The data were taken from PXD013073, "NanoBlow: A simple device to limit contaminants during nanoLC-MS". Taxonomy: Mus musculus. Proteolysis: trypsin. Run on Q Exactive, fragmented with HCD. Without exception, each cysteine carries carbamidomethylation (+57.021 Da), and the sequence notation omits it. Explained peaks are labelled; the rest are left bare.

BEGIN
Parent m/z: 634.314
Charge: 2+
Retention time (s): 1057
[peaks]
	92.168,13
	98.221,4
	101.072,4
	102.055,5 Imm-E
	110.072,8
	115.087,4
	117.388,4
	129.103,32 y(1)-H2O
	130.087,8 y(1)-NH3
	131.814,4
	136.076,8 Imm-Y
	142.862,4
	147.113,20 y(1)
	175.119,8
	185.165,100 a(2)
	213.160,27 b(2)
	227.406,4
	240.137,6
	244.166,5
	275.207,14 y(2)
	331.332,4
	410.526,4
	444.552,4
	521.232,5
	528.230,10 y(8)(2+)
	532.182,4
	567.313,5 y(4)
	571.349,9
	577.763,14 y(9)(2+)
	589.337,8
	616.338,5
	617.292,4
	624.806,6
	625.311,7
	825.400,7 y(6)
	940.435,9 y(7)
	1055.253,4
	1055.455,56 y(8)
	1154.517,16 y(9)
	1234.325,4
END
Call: IVDDEEYEKK, 99%
Molecular formula: C55H86N12O22; Explained intensity: 71%; Order not shown by the fragments: Y7-E8